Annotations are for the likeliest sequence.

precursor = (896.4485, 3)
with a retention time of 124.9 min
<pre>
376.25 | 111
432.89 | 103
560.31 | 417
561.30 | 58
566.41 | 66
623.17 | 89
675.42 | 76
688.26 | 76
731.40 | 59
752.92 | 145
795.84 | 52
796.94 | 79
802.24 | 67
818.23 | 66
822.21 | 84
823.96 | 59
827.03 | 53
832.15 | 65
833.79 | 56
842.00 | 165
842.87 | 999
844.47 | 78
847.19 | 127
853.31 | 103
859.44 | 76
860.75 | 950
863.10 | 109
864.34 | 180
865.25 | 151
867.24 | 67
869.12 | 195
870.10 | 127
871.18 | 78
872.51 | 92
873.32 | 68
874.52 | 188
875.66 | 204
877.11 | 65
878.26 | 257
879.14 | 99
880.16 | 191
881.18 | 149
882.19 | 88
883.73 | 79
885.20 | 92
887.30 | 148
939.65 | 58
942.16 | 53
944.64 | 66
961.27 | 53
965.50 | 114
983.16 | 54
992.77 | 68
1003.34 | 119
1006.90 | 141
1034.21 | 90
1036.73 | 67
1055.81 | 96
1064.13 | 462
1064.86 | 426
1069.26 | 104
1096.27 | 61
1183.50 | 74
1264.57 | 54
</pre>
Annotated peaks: 376.25 = y1 +K(tmt); 560.31 = y3 +PS; 675.42 = y4 +D; 822.21 = y5 +F; 1183.50 = y8 +SNC(cam); 864.34 = b5; 432.89 = b5++; 566.41 = b8++ +GLP; 623.17 = b9++ +I; 688.26 = b10++ +M; 752.92 = b11++ +E; 853.31 = b13++ +SN; 1006.90 = b15++ +C(cam)F; 1064.13 = b16++ +D; 965.50 = y6-NH3; 731.40 = b4-H2O; 561.30 = y3 isotope
First choice: (tmt)-YREAN(deam)GLPIMESNC(cam)FDPSK(tmt) (confidence 90%)
Mods: a TMT 6/10/11-plex tag on the N-terminus, deamidation on N5, carbamidomethylation on C14 and a TMT 6/10/11-plex tag on K19; Share of listed intensity explained: 26%; Bonds covered: 10 of 18; Observed mass: 2686.324 Da; Residues whose order the peaks leave open: Y1-N5, G6-P8, S12-N13, P17-S18

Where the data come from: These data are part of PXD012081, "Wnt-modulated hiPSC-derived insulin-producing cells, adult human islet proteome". The sample material stems from Homo sapiens. Sample details: run type: fraction series; material: hiPSC-derived pancreatic endocrine cells and adult pancreatic islets (mixed in TMT pool); extract: basic pH reversed-phase peptide fraction. Peptides were produced with trypsin as the protease. The peptide ions were fragmented by CID; the mass spectrometer was Orbitrap Fusion. MS2 resolution: low (0.5 m/z tolerance).